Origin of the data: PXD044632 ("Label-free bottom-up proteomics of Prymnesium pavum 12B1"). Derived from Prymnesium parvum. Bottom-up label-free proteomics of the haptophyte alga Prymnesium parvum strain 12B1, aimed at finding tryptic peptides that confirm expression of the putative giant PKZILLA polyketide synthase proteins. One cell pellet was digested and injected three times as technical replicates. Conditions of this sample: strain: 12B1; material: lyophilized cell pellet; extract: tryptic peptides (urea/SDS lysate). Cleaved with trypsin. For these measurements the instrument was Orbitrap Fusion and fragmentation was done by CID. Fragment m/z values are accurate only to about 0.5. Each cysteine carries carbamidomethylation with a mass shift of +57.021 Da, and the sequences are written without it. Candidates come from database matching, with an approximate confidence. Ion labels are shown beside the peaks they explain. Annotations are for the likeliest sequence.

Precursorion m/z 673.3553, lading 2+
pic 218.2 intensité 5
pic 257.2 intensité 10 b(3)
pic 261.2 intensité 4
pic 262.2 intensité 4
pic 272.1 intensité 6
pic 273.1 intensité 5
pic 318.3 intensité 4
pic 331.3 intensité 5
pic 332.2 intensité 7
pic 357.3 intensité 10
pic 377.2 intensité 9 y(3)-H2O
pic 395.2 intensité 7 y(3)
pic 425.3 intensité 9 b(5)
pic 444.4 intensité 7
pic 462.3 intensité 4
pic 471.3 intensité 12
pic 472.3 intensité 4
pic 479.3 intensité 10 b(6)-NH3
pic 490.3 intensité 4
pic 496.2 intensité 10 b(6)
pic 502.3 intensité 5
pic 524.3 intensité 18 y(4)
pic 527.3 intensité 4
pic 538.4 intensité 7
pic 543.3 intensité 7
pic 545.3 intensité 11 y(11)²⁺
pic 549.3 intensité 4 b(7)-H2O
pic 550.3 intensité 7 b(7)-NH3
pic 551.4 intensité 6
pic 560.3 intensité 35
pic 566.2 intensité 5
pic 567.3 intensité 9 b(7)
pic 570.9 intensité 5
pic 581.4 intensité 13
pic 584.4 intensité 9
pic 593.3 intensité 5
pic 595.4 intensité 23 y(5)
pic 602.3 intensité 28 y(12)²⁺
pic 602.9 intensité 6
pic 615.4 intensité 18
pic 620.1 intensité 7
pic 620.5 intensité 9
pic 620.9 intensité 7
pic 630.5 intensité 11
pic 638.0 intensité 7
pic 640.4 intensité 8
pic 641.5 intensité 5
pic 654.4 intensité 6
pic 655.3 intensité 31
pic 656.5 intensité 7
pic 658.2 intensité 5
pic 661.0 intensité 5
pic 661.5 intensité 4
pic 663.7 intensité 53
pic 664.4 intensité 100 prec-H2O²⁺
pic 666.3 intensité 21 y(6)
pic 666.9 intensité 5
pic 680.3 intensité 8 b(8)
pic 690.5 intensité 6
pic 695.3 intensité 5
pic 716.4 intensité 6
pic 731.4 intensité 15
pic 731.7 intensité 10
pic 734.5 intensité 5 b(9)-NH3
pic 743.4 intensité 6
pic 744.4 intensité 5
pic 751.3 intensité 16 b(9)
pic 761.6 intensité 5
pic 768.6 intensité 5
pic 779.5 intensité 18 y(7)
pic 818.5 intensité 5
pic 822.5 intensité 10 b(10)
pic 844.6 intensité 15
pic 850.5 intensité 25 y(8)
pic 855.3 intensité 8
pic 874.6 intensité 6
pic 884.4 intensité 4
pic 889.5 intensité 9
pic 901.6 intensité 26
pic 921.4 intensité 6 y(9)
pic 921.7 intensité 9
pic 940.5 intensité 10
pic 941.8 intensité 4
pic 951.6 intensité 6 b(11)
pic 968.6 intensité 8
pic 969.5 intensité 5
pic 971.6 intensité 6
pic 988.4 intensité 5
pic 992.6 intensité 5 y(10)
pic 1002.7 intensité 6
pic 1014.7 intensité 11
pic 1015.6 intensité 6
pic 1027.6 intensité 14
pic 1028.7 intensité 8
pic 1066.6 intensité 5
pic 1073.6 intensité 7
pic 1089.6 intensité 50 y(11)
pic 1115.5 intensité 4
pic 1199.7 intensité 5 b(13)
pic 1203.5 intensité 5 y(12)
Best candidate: AANPAAALAAEFTK
Probability correct: 99%
Competing matches: nothing close
Molecular formula: C60H96N16O19
Mass error: -5.7 ppm
Protein match: UMP-CMP kinase (AB1Y20_000184, A0AB34K458)
Residues: 30-43
Observed mass: 1344.696 Da
Residues whose order the peaks leave open: F12-T13